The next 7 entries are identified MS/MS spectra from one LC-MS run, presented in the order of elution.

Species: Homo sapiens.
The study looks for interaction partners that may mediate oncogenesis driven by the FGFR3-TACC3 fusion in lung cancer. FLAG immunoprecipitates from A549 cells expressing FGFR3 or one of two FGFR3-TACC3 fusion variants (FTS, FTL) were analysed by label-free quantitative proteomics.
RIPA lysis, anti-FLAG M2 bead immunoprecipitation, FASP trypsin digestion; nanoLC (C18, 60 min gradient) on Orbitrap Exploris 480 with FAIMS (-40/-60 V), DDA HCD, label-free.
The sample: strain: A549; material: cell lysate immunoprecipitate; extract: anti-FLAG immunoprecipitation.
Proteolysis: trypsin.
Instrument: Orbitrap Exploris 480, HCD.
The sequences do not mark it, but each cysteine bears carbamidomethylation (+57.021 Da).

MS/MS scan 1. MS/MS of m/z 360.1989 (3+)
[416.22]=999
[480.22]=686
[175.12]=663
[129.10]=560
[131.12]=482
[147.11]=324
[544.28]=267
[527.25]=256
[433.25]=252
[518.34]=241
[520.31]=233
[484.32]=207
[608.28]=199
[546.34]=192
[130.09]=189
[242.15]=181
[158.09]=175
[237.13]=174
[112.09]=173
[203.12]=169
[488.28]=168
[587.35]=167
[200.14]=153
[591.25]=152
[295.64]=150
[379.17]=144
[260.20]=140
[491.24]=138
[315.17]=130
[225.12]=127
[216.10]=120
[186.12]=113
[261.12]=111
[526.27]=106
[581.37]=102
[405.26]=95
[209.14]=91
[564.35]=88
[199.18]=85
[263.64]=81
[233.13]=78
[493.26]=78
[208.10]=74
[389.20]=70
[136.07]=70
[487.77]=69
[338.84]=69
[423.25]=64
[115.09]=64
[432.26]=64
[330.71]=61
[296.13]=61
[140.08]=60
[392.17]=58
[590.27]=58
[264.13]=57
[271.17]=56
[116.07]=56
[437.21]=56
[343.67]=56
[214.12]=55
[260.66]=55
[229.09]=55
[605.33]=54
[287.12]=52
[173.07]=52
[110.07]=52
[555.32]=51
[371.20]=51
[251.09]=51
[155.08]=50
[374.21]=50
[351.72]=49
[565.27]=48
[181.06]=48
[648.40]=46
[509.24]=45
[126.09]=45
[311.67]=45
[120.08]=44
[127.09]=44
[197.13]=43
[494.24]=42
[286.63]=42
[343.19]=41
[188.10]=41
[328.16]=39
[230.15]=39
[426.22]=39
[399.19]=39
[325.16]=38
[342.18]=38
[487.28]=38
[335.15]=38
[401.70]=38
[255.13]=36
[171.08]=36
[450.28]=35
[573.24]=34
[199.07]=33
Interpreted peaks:
147.11	y1 +K
260.20	y2 +L
423.25	y3 +Y
520.31	y4 +P
260.66	y4 2+
648.40	y5 +K
216.10	b2 +SQ
129.10	y1-H2O
130.09	y1-NH3
487.28	y8-H2O 2+
487.77	y8-NH3 2+
199.07	b2-NH3
188.10	a2
136.07	Y immonium
Match: SQNTKPYLK - fairly confident, 90%
Backbone bonds with an ion: 6 of 8
Measured neutral mass: 1077.575 Da

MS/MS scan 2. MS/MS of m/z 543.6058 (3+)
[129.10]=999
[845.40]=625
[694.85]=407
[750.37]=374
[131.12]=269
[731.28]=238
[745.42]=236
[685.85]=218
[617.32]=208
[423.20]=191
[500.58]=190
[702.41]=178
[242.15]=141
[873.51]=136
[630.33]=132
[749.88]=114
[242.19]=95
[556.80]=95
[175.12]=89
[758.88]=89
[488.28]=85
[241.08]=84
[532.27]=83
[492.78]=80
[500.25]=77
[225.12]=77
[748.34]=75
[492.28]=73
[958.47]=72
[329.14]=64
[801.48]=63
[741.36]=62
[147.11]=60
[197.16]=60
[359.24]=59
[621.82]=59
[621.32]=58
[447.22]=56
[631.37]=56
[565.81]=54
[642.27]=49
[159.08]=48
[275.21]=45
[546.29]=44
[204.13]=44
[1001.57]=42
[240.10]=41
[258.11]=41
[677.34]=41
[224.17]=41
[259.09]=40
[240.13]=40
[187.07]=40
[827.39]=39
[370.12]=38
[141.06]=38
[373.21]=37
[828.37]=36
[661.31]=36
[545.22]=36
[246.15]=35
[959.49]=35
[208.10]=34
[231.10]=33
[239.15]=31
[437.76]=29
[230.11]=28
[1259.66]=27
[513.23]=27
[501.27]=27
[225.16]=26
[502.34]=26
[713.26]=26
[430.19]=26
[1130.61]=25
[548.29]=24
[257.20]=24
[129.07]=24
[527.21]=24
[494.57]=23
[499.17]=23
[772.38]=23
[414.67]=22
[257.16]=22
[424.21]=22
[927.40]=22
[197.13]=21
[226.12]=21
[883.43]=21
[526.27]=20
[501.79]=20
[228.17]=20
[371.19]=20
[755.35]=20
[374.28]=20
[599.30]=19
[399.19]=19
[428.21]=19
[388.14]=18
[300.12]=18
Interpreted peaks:
147.11	y1 +K
275.21	y2 +K
374.28	y3 +V
502.34	y4 +Q
631.37	y5 +E
702.41	y6 +A
801.48	y7 +V
187.07	b2 +GE
430.19	b4 +DK
545.22	b5 +D
731.28	b7 +EG
414.67	b8 2+ +P
927.40	b9 +V
129.10	y1-H2O
257.20	y2-H2O
527.21	b5-H2O
713.26	b7-H2O
159.08	a2
Match: GEDKDEGPVAEQVKK - fairly confident, 90%
Backbone bonds with an ion: 11 of 14
Measured neutral mass: 1627.796 Da
Likely co-fragmented peptide: LQEEEQKKEELAR, 3+, precursor 543.95. Ions: y1 175.12, b2 242.15, y2 246.15, y3 359.24, b3 371.19, y4 488.28, y5 617.32, y6 745.42, y7 873.51, y8 1001.57, y9 1130.61

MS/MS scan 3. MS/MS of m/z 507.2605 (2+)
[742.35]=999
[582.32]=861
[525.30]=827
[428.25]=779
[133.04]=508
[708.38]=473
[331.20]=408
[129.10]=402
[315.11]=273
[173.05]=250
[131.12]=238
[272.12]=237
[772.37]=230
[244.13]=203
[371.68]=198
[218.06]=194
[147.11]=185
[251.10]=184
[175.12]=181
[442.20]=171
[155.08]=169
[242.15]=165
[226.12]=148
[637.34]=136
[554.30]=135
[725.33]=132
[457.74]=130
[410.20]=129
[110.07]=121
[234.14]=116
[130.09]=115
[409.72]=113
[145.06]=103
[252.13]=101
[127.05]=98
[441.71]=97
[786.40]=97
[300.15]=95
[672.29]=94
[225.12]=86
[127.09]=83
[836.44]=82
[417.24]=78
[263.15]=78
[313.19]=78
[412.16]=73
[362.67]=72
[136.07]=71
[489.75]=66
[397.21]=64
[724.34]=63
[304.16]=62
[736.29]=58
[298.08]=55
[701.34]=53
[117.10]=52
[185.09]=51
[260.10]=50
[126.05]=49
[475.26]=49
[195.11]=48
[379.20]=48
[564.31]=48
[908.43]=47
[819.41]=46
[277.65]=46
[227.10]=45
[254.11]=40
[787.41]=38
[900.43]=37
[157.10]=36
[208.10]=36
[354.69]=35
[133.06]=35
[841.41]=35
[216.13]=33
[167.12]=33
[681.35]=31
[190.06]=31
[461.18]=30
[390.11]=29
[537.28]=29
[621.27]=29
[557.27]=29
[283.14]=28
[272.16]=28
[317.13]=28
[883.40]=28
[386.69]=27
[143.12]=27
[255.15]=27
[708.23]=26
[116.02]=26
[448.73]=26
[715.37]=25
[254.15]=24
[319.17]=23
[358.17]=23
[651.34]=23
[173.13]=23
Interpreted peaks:
175.12	y1 +R
304.16	y2 +E
417.24	y3 +L
554.30	y4 +H
277.65	y4 2+
701.34	y5 +M[Oxidation]
772.37	y6 +A
386.69	y6 2+
900.43	y7 +Q
242.15	b2 +LQ
313.19	b3 +A
537.28	y4-NH3
637.34	y5-CH4SO
708.38	y6-CH4SO
354.69	y6-CH4SO 2+
836.44	y7-CH4SO
883.40	y7-NH3
441.71	y7-H2O 2+
225.12	b2-NH3
442.20	b4-H2O
475.26	p-CH4SO 2+
110.07	H immonium
Match: LQAM[Oxidation]HLER - fairly confident, 90%
Backbone bonds with an ion: 7 of 7
Measured neutral mass: 1012.506 Da
Likely co-fragmented peptide: DGVCGPPPSK, 2+, precursor 507.24. Ions: y1 147.11, b2 173.05, y2 234.14, b3 272.12, y3 331.20, y4 428.25, y5 525.30, y6 582.32, y7 742.35

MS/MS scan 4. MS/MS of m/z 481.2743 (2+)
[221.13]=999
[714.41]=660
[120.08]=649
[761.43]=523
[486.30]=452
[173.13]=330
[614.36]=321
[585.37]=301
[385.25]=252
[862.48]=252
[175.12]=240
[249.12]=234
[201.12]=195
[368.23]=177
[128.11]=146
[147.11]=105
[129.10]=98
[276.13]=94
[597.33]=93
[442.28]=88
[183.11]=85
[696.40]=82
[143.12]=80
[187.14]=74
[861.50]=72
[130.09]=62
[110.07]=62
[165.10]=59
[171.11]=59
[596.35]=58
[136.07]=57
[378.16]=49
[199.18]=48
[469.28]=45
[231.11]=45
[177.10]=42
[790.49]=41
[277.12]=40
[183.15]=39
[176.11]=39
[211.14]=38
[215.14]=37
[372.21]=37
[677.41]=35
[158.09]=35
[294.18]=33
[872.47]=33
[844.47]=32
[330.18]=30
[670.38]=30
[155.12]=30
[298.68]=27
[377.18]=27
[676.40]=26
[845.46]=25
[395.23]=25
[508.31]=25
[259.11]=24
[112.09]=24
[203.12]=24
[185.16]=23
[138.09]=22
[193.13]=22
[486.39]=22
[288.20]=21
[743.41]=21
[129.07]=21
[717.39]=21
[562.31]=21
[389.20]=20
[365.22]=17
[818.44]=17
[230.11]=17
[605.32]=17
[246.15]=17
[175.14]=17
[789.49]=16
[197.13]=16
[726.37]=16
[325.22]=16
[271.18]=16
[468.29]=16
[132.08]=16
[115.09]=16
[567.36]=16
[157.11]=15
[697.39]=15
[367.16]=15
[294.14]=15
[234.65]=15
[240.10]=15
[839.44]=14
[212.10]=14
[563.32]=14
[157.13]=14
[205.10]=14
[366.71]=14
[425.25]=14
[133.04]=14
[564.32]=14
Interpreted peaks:
175.12	y1 +R
288.20	y2 +L
385.25	y3 +P
486.30	y4 +T
614.36	y5 +Q
761.43	y6 +F
862.48	y7 +T
201.12	b2 +VT
157.11	y1-H2O
158.09	y1-NH3
271.18	y2-NH3
368.23	y3-NH3
468.29	y4-H2O
469.28	y4-NH3
234.65	y4-H2O 2+
596.35	y5-H2O
597.33	y5-NH3
298.68	y5-H2O 2+
743.41	y6-H2O
372.21	y6-H2O 2+
844.47	y7-H2O
183.11	b2-H2O
330.18	b3-H2O
173.13	a2
183.15	internal-PL-CO
211.14	internal-PL
212.10	internal-QT-H2O
221.13	internal-TF-CO
230.11	internal-QT
231.11	internal-TF-H2O
249.12	internal-TF
276.13	internal-FQ
377.18	internal-TFQ
112.09	R-NH3 immonium
120.08	F immonium
Match: VTFQTPLR - confident, 99%
Backbone bonds with an ion: 7 of 7
Measured neutral mass: 960.534 Da

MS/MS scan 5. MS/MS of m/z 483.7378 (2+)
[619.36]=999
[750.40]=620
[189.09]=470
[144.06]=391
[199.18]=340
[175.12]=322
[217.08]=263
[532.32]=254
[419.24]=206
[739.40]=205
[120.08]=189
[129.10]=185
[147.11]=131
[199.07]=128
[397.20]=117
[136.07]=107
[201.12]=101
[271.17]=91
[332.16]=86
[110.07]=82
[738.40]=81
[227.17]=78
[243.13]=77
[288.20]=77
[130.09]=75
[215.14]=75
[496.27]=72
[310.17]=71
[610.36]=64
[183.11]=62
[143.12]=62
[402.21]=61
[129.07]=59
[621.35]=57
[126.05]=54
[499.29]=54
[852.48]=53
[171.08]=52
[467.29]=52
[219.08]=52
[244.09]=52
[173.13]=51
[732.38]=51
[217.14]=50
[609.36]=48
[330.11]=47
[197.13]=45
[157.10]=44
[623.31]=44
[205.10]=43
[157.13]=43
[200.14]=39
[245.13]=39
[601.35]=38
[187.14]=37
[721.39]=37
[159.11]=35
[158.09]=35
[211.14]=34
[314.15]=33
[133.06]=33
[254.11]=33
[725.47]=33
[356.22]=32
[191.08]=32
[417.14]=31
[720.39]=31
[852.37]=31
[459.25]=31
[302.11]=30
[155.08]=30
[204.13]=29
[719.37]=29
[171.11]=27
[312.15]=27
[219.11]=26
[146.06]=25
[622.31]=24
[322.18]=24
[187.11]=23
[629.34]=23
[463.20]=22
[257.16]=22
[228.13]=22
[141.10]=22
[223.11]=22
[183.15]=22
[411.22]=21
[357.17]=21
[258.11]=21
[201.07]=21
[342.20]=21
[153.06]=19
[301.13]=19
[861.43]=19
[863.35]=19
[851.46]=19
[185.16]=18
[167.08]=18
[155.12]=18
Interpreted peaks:
175.12	y1 +R
288.20	y2 +I
419.24	y3 +M
532.32	y4 +L
619.36	y5 +S
750.40	y6 +M
217.08	b2 +DT
158.09	y1-NH3
271.17	y2-NH3
402.21	y3-NH3
601.35	y5-H2O
732.38	y6-H2O
199.07	b2-H2O
330.11	b3-H2O
417.14	b4-H2O
189.09	a2
173.13	internal-SL-CO
183.11	internal-SL-H2O
191.08	internal-MS-CO
201.07	internal-MS-H2O
201.12	internal-SL
217.14	internal-LM-CO
219.08	internal-MS
245.13	internal-LM
314.15	internal-MSL-H2O
332.16	internal-MSL
463.20	internal-MSLM
Match: DTMSLMIR - confident, 99%
Backbone bonds with an ion: 6 of 7
Measured neutral mass: 965.461 Da

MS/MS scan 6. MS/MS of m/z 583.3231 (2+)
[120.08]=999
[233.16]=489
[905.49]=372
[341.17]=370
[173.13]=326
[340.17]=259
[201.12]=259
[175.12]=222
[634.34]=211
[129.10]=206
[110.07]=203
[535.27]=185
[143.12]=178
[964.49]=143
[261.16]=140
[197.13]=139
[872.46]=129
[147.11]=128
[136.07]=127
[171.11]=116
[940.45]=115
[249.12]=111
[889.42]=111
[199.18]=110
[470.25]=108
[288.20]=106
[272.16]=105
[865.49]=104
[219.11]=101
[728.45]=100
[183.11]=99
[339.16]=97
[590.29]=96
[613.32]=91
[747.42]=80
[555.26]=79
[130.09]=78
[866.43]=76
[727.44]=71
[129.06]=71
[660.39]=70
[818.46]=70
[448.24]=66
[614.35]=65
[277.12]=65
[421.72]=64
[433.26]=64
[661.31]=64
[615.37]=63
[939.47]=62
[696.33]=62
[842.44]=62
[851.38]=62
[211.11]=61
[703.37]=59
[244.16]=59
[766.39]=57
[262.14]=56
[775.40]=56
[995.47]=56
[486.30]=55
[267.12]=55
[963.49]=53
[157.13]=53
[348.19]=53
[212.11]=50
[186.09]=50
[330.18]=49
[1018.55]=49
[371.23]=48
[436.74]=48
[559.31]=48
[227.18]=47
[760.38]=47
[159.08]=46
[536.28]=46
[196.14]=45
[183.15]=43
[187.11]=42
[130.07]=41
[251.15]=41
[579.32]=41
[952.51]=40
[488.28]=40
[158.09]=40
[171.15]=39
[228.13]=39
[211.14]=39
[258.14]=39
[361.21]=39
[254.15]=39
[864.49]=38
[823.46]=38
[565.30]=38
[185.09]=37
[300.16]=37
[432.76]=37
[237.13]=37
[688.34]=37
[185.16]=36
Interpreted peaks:
147.11	y1 +K
262.14	y2 +D
361.21	y3 +V
448.24	y4 +S
535.27	y5 +S
634.34	y6 +V
747.42	y7 +I
818.46	y8 +A
905.49	y9 +S
261.16	b2 +FL
348.19	b3 +S
129.10	y1-H2O
130.09	y1-NH3
330.18	b3-H2O
233.16	a2
254.15	internal-LSA-H2O
272.16	internal-LSA
371.23	internal-SAIV
120.08	F immonium
Match: FLSAIVSSVDK - confident, 99%
Backbone bonds with an ion: 9 of 10
Measured neutral mass: 1164.632 Da

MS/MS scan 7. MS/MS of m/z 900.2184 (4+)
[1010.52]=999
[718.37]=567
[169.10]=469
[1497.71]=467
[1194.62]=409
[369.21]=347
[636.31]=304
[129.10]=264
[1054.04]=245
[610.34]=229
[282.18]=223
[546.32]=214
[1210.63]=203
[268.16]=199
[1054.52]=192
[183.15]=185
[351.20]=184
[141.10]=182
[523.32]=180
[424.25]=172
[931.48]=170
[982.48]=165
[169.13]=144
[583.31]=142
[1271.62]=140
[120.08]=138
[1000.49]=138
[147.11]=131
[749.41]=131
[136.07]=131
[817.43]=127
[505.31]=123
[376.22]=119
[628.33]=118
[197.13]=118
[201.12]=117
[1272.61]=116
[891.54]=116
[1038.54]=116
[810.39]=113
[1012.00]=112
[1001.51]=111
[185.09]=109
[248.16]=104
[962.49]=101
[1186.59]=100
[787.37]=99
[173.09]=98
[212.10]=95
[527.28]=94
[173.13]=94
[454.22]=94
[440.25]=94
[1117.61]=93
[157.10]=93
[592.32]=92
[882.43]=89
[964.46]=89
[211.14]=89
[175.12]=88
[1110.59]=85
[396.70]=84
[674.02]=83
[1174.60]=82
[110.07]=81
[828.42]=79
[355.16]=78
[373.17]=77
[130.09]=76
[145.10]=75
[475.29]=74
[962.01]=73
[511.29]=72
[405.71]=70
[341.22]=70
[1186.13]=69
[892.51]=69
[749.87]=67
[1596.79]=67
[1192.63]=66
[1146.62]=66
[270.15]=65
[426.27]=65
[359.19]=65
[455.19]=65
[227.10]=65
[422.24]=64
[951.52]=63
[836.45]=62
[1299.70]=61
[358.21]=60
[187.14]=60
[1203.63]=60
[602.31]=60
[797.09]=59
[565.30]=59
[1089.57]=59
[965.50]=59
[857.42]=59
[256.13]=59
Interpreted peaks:
147.11	y1 +K
248.16	y2 +T
376.22	y3 +Q
475.29	y4 +V
546.32	y5 +A
718.37	y7 +GD
817.43	y8 +V
931.48	y9 +N
1271.62	y12 +PNE
636.31	y12 2+
1497.71	y14 +PE
1596.79	y15 +V
962.01	y18 2+ +PTK
1010.52	y19 2+ +P
674.02	y19 3+
1054.04	y20 2+ +S
1110.59	y21 2+ +L
1194.62	y23 2+ +PA
1299.70	y25 2+ +PI
173.09	b2 +TA
270.15	b3 +P
369.21	b4 +V
440.25	b5 +A
527.28	b6 +S
628.33	b7 +T
1000.49	b11
1210.63	b13 +PI
129.10	y1-H2O
130.09	y1-NH3
358.21	y3-H2O
359.19	y3-NH3
1001.51	y19-H2O 2+
351.20	b4-H2O
422.24	b5-H2O
982.48	b11-H2O
1192.63	b13-H2O
1203.63	b25-H2O 2+
145.10	a2
341.22	a4
141.10	internal-AP-CO
157.10	internal-VG
169.10	internal-AP
169.13	internal-PV-CO
173.13	internal-LS-CO
183.15	internal-PI-CO
185.09	internal-PS
197.13	internal-PV
201.12	internal-LS
211.14	internal-PI
212.10	internal-PN
227.10	internal-PE
268.16	internal-APV
282.18	internal-IPA
424.25	internal-PPTK
426.27	internal-PTKV
523.32	internal-PPTKV
583.31	internal-PSSTPI
Match: TAPVASTPSSTPIPALSPPTKVPEPNENVGDAVQTK - confident, 99%
Backbone bonds with an ion: 23 of 35
Measured neutral mass: 3596.844 Da